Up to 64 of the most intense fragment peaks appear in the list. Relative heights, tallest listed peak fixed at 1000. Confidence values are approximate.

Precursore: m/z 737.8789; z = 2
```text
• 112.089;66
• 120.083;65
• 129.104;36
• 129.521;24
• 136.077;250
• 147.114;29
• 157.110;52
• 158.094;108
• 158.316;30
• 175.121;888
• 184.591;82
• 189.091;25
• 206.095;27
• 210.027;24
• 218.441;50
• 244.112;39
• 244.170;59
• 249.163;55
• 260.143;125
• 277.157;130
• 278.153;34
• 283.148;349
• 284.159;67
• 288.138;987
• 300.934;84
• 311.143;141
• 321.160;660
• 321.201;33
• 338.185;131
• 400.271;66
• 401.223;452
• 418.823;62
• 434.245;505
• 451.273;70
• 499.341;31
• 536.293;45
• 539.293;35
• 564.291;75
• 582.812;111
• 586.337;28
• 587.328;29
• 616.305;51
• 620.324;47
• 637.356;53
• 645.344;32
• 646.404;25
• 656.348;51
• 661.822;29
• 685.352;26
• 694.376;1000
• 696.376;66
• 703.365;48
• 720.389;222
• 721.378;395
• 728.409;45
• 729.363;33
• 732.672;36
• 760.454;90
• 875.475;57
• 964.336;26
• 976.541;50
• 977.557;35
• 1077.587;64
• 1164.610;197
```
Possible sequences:
- YFSTTDNFVRPK (confident)
Mass error: +12.2 ppm
Intensity explained: 21%
Bond coverage: 11 of 11
Peak identities: 147.114 y1; 244.170 y2; 400.271 y3; 499.341 y4; 646.404 y5; 760.454 y6; 875.475 y7; 976.541 y8; 1077.587 y9; 539.293 y9²⁺; 1164.610 y10; 582.812 y10²⁺; 656.348 y11²⁺; 311.143 b2; 616.305 b10²⁺; 129.104 y1-H2O; 283.148 a2; 729.363 precursor-NH3²⁺; 112.089 immonium R-NH3; 120.083 immonium F; 136.077 immonium Y

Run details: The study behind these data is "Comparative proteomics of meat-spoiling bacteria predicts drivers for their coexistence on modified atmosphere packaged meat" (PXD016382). Experimental condition: material: bacterial cells; medium: meat simulation medium; time: exponential growth phase. Enzymatic digestion was performed using trypsin. Instrument and fragmentation method: Q Exactive HF-X, HCD.